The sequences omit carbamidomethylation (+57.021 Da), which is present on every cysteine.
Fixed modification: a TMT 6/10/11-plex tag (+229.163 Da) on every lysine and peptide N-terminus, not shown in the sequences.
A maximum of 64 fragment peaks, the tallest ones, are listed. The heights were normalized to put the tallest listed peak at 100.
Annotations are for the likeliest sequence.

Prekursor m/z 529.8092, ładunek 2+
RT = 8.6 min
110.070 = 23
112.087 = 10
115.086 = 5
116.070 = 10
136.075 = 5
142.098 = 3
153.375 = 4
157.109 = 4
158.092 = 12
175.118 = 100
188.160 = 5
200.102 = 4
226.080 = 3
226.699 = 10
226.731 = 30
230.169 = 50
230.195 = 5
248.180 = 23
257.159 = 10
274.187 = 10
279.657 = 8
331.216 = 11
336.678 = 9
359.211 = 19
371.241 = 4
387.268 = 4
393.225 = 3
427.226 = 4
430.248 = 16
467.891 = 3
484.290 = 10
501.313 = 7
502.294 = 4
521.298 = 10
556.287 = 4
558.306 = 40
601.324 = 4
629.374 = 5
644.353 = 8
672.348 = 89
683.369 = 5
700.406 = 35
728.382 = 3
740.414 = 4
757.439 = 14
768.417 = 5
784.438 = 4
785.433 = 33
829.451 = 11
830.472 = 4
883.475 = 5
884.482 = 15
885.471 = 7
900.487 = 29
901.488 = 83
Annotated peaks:
| m/z | ion |
|---|---|
| 175.118 | y1+ |
| 274.187 | y2+ |
| 387.268 | y3+ |
| 501.313 | y4+ |
| 629.374 | y5+ |
| 700.406 | y6+ |
| 359.211 | b1+ |
| 430.248 | b2+ |
| 558.306 | b3+ |
| 672.348 | b4+ |
| 785.433 | b5+ |
| 157.109 | y1-H2O+ |
| 158.092 | y1-NH3+ |
| 257.159 | y2-NH3+ |
| 484.290 | y4-NH3+ |
| 331.216 | a1+ |
| 644.353 | a4+ |
| 757.439 | a5+ |
| 521.298 | parent-NH3++ |
| 200.102 | internal AQ |
| 427.226 | internal AQNL |
| 112.087 | imm(R-NH3) |
| 230.169 | intact tag |
Possible peptides:
#1 EAQNLVR | 0.99
Molecular formula: C42[13C]4H80N13[15N]O14 | Error: -4.2 ppm | Matched intensity: 60% | Cleavages seen: 6 of 6 | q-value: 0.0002 | Measured neutral mass: 1057.604 Da

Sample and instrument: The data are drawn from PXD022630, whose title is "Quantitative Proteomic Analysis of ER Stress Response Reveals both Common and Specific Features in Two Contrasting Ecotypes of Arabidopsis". Taxon: Arabidopsis thaliana. The enzyme used for digestion was trypsin. Mass spectrometer: Q Exactive. Fragmentation method: HCD.